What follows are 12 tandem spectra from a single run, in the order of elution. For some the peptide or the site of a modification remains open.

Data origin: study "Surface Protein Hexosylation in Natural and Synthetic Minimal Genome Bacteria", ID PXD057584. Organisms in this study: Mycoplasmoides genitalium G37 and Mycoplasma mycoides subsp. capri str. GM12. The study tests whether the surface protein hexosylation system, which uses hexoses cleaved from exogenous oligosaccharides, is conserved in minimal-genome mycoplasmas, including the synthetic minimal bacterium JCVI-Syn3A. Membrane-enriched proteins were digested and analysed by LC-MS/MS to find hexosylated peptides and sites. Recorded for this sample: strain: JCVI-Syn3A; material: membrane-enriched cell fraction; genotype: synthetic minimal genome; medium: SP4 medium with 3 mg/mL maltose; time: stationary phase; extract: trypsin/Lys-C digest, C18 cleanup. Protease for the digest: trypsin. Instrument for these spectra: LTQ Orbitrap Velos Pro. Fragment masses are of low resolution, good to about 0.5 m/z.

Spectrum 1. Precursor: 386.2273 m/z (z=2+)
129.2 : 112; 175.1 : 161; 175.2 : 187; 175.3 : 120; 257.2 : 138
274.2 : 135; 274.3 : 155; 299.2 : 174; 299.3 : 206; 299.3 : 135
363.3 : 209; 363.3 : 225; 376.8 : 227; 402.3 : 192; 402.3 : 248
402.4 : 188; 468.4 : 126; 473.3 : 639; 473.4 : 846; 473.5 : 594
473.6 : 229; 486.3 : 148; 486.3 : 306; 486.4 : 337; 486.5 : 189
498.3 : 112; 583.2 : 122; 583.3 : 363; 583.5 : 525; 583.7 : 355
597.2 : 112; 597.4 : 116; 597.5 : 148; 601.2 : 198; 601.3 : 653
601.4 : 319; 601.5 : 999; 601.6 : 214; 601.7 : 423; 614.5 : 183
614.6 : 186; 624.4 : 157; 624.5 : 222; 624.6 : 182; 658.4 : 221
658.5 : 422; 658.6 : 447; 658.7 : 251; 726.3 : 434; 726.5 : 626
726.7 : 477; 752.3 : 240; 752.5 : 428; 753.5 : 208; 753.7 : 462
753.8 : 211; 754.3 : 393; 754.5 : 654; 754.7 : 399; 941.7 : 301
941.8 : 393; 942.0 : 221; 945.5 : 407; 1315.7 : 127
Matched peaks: [(175.2, "y1"), (274.3, "y2"), (402.3, "y3"), (473.4, "y4"), (601.5, "y5"), (658.6, "y6"), (299.3, "b3"), (498.3, "b5"), (597.5, "b6")]
Likeliest peptide: LGQAQVR (probable)
Chemical formula: C32H58N12O10
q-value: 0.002
Protein: Translation initiation factor IF-2 (infB, Q6MTQ0)
Protein positions: 529-535
Order not shown by the fragments: none

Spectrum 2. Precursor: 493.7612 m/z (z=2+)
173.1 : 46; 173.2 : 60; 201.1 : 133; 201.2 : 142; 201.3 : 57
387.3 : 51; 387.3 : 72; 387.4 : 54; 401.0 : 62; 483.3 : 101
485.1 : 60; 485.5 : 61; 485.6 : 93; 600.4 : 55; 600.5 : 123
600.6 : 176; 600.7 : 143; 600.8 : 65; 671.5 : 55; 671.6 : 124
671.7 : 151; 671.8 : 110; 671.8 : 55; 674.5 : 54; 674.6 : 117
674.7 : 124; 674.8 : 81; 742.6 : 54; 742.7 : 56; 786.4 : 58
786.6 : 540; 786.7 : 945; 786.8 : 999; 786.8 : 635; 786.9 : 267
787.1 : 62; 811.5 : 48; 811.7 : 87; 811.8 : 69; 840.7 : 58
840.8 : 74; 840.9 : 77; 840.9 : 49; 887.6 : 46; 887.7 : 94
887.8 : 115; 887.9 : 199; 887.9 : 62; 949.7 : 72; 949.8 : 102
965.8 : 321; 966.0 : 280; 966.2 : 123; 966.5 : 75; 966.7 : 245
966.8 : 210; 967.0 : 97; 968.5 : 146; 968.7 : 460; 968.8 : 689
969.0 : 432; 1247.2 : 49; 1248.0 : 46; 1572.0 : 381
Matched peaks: [(485.6, "y4"), (600.6, "y5"), (671.7, "y6"), (786.8, "y7"), (887.9, "y8"), (201.2, "b2"), (387.3, "b4"), (840.9, "b8"), (485.1, "prec-18^2")]
Likeliest peptide: VTDADPLQK (probable)
Chemical formula: C42H71N11O16
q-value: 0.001
Protein: Helix-turn-helix domain, rpiR family protein (TS59_0043, A0AAE2EIS9)
Protein positions: 229-237
Order not shown by the fragments: P6-Q8

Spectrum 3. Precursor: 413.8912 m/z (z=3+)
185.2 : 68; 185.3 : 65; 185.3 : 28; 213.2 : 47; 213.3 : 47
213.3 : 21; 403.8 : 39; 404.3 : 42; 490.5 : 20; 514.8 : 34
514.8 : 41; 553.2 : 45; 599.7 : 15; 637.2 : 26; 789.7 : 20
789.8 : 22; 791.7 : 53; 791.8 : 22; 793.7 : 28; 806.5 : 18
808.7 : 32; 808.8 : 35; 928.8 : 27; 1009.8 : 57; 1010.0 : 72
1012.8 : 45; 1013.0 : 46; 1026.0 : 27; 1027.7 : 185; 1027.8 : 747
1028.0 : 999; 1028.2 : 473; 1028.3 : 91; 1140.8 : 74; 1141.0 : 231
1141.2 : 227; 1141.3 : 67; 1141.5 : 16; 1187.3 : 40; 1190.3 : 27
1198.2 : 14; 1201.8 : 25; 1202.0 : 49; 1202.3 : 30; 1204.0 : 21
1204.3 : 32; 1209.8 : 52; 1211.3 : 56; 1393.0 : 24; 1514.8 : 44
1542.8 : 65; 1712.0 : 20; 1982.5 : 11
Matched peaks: [(490.5, "y4"), (791.7, "y7"), (928.8, "y8"), (1027.8, "y9"), (1141.0, "y10"), (213.3, "b2"), (185.3, "a2")]
Likeliest peptide: VIVHDGETIEK (outside chance)

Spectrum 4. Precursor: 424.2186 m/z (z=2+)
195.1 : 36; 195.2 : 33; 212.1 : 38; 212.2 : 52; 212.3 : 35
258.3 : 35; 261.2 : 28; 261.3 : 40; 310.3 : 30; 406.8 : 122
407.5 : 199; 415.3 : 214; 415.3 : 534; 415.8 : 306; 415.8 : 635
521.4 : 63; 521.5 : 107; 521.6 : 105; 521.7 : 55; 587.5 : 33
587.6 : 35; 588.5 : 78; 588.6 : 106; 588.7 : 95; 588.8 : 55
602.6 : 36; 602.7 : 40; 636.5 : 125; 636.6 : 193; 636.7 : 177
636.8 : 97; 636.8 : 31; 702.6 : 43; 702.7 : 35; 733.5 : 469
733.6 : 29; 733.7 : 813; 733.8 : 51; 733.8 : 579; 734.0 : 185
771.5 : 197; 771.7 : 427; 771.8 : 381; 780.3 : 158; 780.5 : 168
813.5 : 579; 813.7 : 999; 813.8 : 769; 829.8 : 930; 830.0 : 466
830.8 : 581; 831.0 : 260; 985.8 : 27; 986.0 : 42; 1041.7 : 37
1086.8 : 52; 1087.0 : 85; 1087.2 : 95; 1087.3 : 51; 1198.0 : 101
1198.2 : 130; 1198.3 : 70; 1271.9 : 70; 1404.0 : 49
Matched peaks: [(521.5, "y4"), (636.6, "y5"), (733.7, "y6"), (212.2, "b2"), (587.6, "b5"), (195.2, "b2-17"), (310.3, "b3-17"), (415.3, "prec-18^2")]
Likeliest peptide: NPDLFNK (uncertain)

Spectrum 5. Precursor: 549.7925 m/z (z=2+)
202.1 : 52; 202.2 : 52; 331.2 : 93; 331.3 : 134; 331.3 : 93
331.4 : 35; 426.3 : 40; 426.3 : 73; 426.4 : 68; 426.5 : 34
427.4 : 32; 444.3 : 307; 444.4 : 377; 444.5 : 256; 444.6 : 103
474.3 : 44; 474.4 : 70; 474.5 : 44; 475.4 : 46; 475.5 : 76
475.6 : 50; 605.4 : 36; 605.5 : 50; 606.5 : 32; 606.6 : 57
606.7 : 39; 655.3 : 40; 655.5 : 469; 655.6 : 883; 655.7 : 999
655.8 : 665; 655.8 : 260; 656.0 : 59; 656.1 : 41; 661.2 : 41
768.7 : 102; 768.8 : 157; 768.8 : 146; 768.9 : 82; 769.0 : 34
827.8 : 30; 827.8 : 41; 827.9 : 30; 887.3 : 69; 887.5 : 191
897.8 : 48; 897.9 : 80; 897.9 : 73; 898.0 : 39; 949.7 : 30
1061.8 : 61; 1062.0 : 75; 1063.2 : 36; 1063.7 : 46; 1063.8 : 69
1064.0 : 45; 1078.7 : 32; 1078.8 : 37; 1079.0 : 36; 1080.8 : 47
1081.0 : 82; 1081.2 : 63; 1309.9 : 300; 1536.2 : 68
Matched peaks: no assignments
Likeliest peptide: unidentified

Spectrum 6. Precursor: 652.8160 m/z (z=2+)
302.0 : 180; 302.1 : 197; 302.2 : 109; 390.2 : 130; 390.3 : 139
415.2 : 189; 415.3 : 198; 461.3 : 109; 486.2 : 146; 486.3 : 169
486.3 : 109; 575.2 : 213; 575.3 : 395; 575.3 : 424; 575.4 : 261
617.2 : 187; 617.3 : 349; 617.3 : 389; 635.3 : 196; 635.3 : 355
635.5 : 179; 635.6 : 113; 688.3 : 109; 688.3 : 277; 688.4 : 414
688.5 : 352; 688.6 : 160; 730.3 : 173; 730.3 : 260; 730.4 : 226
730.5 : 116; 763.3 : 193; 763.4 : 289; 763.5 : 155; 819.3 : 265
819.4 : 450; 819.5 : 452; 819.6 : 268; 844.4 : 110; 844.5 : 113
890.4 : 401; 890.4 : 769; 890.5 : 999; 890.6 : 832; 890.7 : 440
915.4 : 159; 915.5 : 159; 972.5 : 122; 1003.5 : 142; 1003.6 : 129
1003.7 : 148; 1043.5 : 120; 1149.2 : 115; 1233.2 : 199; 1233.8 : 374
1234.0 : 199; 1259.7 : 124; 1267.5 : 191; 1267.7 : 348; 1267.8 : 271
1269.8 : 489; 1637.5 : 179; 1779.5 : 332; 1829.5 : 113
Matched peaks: [(390.3, "y4"), (461.3, "y5"), (575.3, "y6"), (688.4, "y7"), (819.5, "y8"), (890.5, "y9"), (1003.7, "y10"), (302.1, "b3"), (415.3, "b4"), (486.3, "b5"), (617.3, "b6"), (730.3, "b7"), (844.5, "b8"), (915.5, "b9"), (972.5, "b10"), (1043.5, "b11")]
Likeliest peptide: DDAIAMINAGASR (secure)
Chemical formula: C52H89N17O20S
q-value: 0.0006
Protein: Deoxyribose-phosphate aldolase (deoC, A0AAE2JT80)
Protein positions: 191-203
Order not shown by the fragments: D1-A3, S12-R13

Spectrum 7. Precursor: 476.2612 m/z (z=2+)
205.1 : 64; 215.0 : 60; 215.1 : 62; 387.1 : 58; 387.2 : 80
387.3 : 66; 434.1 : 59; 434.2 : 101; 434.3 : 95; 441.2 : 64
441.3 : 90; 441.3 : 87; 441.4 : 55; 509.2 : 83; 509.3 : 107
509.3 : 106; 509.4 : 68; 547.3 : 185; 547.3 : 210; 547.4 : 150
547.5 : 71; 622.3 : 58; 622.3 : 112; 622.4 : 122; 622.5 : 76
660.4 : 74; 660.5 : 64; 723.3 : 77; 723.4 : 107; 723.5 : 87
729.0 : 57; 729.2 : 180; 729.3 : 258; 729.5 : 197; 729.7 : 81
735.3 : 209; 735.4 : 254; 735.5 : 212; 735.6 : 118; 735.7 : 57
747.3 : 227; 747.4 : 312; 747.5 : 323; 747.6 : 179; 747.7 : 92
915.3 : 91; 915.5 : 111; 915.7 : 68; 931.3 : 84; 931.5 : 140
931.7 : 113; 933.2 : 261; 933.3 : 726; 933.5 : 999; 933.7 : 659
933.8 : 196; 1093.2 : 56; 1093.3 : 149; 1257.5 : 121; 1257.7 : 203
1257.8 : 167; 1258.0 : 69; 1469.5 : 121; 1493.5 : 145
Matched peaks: [(434.2, "y4"), (547.3, "y5"), (660.4, "y6"), (747.5, "y7"), (205.1, "b2"), (729.5, "y7-18"), (387.2, "b4-18")]
Likeliest peptide: GFSILETGK (probable)
Chemical formula: C43H70N10O14
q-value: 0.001
Protein: Small ribosomal subunit protein uS4 (rpsD, Q6MTW7)
Protein positions: 16-24
Order not shown by the fragments: G1-F2, E6-K9

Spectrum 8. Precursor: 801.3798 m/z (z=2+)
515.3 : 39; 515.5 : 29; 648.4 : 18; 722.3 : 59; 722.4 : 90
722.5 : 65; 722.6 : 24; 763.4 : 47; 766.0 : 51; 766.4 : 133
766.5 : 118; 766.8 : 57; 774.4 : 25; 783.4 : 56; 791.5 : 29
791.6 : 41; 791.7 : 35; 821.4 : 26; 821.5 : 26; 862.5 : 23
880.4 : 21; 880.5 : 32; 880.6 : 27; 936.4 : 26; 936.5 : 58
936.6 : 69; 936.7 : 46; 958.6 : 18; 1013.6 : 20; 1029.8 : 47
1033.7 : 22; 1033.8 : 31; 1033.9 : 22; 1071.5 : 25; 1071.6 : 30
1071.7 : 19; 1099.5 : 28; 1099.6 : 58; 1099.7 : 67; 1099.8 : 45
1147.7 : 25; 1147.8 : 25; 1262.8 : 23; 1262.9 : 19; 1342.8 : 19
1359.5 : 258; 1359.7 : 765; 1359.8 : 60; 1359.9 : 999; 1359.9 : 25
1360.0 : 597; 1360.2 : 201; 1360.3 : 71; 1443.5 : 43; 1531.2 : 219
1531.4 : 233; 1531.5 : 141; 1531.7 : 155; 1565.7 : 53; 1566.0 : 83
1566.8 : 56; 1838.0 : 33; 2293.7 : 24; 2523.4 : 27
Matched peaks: [(722.4, "y5"), (821.4, "y6"), (936.6, "y7"), (1099.7, "y8"), (1262.8, "y9"), (1359.9, "y10"), (880.5, "b7"), (648.4, "b5-18"), (763.4, "b6-18"), (862.5, "b7-18")]
Likeliest peptide: EIPYYDVPYWEK (probable)
Chemical formula: C79H104N14O22
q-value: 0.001
Protein: Pyruvate kinase (pyk, A0AAE2JT26)
Protein positions: 261-272
Order not shown by the fragments: E1-I2, P8-K12

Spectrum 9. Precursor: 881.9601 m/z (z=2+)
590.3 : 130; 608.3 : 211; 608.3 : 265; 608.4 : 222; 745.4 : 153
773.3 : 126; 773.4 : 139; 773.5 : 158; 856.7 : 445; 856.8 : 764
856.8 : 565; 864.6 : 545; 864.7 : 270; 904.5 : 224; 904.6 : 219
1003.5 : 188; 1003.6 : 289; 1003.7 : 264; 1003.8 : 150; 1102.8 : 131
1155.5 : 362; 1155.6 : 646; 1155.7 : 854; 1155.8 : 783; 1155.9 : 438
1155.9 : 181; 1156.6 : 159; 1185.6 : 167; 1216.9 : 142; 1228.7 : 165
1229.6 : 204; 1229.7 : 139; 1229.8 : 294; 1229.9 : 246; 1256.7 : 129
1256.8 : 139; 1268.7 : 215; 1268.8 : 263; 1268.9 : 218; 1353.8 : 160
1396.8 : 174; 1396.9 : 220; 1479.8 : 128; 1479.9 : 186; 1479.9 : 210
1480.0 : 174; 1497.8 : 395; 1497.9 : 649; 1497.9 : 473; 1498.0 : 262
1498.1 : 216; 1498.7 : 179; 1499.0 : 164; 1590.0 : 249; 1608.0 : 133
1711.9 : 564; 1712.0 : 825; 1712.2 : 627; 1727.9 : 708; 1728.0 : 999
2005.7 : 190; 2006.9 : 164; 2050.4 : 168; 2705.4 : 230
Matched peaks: [(773.5, "y7"), (1155.7, "y11"), (1268.8, "y12"), (1396.9, "y13"), (1497.9, "y14"), (608.3, "b5"), (1479.9, "y14-18"), (1608.0, "y15-18"), (590.3, "b5-18"), (1353.8, "b12-18")]
Likeliest peptide: HQTQLPTAISFFSGTK (probable)
Chemical formula: C80H123N21O24
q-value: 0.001
Order not shown by the fragments: H1-Q2, P6-I9, S10-K16

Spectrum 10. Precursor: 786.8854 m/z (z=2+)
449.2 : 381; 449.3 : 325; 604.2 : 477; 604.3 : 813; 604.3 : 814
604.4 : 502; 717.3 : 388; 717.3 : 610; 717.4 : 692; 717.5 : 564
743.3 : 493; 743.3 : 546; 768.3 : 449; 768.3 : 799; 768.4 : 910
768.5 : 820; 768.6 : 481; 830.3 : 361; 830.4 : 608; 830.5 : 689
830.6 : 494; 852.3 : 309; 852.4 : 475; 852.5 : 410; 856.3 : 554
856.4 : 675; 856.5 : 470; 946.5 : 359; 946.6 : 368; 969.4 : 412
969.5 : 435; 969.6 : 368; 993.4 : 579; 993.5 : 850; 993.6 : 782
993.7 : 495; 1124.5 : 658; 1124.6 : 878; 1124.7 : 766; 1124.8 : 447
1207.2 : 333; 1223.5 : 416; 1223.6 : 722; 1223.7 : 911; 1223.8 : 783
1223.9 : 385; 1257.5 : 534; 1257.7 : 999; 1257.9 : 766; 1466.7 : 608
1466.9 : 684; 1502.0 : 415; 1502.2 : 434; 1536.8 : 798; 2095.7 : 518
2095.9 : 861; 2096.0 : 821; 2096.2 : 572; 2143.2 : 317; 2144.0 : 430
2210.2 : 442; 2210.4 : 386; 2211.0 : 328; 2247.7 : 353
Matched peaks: [(604.3, "y5"), (717.4, "y6"), (830.5, "y7"), (993.5, "y8"), (1124.6, "y9"), (1223.7, "y10"), (449.2, "b3"), (743.3, "b5"), (856.4, "b6"), (969.5, "b7")]
Likeliest peptide: (cam)-YEVMYILDQDVK (outside chance); alternatively YE(cam)VMYILDQDVK (outside chance)

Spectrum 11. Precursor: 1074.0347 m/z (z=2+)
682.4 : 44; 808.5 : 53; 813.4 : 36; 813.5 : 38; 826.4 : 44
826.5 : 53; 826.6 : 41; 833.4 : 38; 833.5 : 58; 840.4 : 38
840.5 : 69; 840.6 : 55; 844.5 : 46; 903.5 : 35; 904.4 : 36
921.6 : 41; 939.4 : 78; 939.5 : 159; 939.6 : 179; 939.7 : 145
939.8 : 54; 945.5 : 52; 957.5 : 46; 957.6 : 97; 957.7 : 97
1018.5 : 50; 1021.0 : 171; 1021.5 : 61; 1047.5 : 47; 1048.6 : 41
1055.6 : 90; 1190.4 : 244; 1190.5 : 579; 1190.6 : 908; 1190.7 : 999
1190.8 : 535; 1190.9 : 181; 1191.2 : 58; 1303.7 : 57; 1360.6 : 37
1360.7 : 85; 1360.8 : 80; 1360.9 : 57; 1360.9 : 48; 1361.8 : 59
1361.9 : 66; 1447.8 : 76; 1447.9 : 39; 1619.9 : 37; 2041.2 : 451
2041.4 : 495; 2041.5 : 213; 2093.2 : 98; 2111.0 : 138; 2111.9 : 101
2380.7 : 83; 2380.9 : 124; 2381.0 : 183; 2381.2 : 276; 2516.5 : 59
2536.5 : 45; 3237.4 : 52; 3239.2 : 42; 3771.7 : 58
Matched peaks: [(833.5, "y7"), (1190.7, "y10"), (1303.7, "y11"), (1360.7, "y12"), (1447.8, "y13"), (1619.9, "y15"), (903.5, "y17^2"), (844.5, "b9"), (957.6, "b10"), (682.4, "b7-18"), (826.5, "b9-18"), (939.6, "b10-18")]
Likeliest peptide: Q(deam)IVSVATSGIPFLENDDANR (probable)
Chemical formula: C92H147N25O34
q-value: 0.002
Protein: DNA-directed RNA polymerase subunit beta (rpoB, Q6MRX6)
Protein positions: 697-716
Order not shown by the fragments: Q1-V3, S4-V5, A6-T7, P11-L13, E14-R20

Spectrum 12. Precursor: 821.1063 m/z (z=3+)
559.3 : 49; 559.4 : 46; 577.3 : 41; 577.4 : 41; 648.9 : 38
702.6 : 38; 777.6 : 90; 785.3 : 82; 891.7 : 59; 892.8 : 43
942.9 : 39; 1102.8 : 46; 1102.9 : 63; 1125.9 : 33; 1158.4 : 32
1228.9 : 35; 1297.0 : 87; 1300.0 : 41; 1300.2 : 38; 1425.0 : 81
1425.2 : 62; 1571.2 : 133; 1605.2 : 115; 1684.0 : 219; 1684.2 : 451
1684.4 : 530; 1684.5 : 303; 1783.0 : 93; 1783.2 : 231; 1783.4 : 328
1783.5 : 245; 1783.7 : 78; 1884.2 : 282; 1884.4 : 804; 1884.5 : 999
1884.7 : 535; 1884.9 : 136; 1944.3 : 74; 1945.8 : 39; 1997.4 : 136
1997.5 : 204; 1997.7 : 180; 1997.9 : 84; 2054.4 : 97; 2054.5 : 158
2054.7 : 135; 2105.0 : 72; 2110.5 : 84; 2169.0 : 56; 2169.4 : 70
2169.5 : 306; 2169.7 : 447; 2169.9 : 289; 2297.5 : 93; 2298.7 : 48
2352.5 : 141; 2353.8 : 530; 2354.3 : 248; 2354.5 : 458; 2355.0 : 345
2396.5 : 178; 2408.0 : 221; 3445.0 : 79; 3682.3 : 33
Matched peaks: [(1102.9, "y9"), (1571.2, "y14"), (1684.4, "y15"), (1783.4, "y16"), (1884.4, "y17"), (942.9, "y17^2"), (1997.5, "y18"), (2054.5, "y19"), (2169.5, "y20"), (577.4, "b6"), (777.6, "b8"), (559.4, "b6-18"), (2297.5, "b22-17"), (2298.7, "b22-17 M+1")]
Likeliest peptide: SGFDGITVIASNPVDVITHVYQK as its M+1 isotope (outside chance)